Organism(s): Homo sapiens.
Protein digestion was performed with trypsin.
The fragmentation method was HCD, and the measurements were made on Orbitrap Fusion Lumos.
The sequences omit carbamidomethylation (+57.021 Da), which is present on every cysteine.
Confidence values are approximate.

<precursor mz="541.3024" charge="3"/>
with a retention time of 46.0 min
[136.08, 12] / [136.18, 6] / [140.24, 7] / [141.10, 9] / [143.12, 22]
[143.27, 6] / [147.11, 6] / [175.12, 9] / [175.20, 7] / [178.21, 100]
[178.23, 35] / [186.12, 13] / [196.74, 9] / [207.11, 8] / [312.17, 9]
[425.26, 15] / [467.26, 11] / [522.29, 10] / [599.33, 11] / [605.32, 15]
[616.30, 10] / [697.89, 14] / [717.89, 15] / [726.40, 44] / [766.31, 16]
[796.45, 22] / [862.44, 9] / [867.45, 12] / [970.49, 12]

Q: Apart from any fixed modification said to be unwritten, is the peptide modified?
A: Yes, a diglycine remnant of ubiquitin on K3.

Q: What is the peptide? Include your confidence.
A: GLK(gg)YIHSANVLHR, 99%

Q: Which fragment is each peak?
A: [(726.40, "y(11)^2"), (143.12, "a(2)"), (796.45, "y(7)"), (605.32, "y(10)^2"), (425.26, "y(3)"), (717.89, "y(11)-NH3^2"), (136.08, "immonium Y"), (467.26, "y(8)^2"), (599.33, "b(10)^2"), (522.29, "y(12)^3"), (175.12, "y(1)"), (312.17, "y(2)")]